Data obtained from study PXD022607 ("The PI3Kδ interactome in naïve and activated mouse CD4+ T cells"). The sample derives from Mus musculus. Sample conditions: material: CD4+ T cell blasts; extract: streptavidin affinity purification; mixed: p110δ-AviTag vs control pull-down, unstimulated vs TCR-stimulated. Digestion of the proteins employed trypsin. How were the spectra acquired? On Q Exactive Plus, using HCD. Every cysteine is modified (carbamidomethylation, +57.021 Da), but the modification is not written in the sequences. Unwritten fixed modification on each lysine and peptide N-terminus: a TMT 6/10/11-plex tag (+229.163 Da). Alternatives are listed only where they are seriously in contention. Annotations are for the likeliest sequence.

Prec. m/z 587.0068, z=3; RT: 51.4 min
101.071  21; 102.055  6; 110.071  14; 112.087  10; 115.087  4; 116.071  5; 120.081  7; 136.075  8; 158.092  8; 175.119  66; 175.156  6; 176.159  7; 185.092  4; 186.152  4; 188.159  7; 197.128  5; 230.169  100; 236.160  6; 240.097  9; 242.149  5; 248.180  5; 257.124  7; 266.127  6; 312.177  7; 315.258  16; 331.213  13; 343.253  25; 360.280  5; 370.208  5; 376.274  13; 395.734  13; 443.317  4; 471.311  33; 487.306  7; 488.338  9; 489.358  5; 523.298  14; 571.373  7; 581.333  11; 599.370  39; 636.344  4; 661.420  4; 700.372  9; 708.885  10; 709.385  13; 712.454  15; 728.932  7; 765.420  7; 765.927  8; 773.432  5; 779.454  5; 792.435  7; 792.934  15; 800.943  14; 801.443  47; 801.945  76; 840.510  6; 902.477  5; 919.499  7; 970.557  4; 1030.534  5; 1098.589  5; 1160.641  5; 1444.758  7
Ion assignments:
101.07 → immonium Q
102.06 → immonium E
112.09 → immonium R-NH3
158.09 → y1-NH3
175.12 → y1
230.17 → intact tag
315.26 → a1
331.21 → y3 2+
343.25 → b1
370.21 → QQL internal
395.73 → y4 2+
443.32 → a2
471.31 → b2
571.37 → a3
581.33 → parent-NH3 3+
599.37 → b3
636.34 → y8-NH3 2+
661.42 → y3
700.37 → y9-NH3 2+
708.89 → y9 2+
709.39 → y9 2+ isotope
712.45 → b4
773.43 → y4-NH3
840.51 → b5
902.48 → y5-NH3
919.50 → y5
1030.53 → y6-NH3
1098.59 → b7
1160.64 → y7
Candidates, best first: {"LQQLQEEKER": 0.99}
Mass error: -3.2 ppm
Explained intensity: 56%
Protein's organism: Mus musculus
Measured neutral mass: 1757.999 Da